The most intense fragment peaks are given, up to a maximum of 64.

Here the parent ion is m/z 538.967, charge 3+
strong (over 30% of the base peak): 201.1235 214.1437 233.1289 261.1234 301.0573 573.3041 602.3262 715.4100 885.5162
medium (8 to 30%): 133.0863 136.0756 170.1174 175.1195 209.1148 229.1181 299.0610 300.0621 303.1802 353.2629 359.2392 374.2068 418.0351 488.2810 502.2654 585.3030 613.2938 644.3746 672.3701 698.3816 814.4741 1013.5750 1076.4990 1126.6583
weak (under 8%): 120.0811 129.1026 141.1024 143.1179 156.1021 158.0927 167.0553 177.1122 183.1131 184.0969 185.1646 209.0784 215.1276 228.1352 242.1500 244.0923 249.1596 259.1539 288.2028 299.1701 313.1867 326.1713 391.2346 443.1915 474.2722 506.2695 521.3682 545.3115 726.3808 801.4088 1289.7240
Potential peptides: {"DLPYLQAVINEALR": "99%"}
Chemical formula: C73H119N19O22
Share of listed intensity explained: 72%
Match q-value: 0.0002
Source protein: Benzoate 4-monooxygenase bphA (SMACR_03160, A0A8S9A167)
Organism: Sordaria macrospora
Neutral mass: 1613.879 Da
Ions assigned: 136.0756 Y immonium, 158.0927 y1-NH3, 175.1195 y1, 201.1235 a2, 228.1352 int IN, 229.1181 b2, 233.1289 int PY-CO, 242.1500 int LQ, 244.0923 int NE, 261.1234 int PY, 288.2028 y2, 299.1701 int QAV, 313.1867 int LQA, 326.1713 b3, 359.2392 y3, 374.2068 int LPY, 488.2810 y4, 502.2654 int PYLQ, 573.3041 int PYLQA, 585.3030 y5-NH3, 602.3262 b5, 672.3701 int PYLQAV, 698.3816 y6-NH3, 715.4100 y6, 801.4088 b7, 814.4741 y7, 885.5162 y8, 1013.5750 b9, 1126.6583 y10, 1289.7240 y11

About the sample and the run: Sample source (organism): Sordaria macrospora. The sample: material: mycelium; medium: biomalt maize medium (BMM), liquid; time: 3 days growth; extract: anti-TagRFP-T pulldown, in-gel tryptic digest. Protease: trypsin. Run on Q Exactive HF. The peak lists were processed by MaxQuant, which moves fragments of known charge to their 1+ m/z.